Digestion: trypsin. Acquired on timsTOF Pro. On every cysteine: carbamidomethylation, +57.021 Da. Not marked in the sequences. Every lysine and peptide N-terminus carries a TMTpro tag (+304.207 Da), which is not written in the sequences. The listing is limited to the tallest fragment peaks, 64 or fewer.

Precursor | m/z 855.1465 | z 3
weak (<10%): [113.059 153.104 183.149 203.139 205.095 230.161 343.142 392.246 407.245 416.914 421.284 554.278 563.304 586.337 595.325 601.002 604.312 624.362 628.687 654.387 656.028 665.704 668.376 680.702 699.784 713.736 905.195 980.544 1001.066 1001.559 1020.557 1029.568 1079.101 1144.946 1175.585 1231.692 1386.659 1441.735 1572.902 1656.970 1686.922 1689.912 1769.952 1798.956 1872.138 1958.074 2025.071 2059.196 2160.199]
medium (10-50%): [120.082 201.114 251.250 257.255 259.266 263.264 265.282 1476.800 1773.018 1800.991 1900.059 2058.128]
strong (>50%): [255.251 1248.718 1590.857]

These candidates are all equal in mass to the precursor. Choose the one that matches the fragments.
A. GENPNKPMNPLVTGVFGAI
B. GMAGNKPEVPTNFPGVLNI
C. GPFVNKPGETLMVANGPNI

Option A.

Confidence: high
Peaks accounted for: y2+ = 203.14 | b6+ = 1248.72 | b8+ = 1476.80 | b9+ = 1590.86 | b11+ = 1800.99 | b12+ = 1900.06 | b13++ = 1001.07 | b14+ = 2058.13 | b14++ = 1029.57 | b15++ = 1079.10 | b6-NH3+ = 1231.69 | b14-H2O++ = 1020.56 | int(PMN) = 343.14 | F immonium = 120.08 | b13++ iso1 = 1001.56